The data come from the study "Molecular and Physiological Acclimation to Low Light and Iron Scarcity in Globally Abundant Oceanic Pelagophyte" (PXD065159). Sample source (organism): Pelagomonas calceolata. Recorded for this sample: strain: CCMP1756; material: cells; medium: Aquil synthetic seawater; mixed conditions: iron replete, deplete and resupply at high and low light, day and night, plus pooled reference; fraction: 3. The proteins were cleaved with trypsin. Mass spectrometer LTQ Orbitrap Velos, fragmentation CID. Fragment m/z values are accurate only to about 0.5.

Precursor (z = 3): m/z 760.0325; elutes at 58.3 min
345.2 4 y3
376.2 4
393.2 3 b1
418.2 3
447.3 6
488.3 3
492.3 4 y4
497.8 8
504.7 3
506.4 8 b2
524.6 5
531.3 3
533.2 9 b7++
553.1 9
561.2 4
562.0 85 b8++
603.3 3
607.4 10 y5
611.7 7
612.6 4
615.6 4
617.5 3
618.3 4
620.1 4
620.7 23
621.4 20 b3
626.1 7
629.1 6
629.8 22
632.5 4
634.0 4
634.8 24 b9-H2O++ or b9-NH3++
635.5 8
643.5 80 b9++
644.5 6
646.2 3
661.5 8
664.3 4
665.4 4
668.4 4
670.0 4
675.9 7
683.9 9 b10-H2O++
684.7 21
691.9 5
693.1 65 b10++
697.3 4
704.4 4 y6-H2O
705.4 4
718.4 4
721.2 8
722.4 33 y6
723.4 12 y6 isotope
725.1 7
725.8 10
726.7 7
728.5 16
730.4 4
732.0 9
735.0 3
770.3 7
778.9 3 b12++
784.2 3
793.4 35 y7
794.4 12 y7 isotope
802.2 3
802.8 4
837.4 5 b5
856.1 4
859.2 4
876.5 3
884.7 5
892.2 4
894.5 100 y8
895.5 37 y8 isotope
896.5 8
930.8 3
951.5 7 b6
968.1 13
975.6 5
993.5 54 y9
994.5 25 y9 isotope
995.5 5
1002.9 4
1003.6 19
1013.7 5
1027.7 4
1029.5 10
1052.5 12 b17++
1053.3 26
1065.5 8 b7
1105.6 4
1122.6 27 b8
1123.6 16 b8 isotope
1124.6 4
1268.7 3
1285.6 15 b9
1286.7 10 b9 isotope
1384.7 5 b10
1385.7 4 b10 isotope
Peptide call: (tmt)-YLDESNNGYVTADDFAVR, very high
Formula: C97[13C]4H149N24[15N]O35
Calculated mass: 2277.0752 Da
Intensity explained: 62%
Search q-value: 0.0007
Organism: Pelagomonas calceolata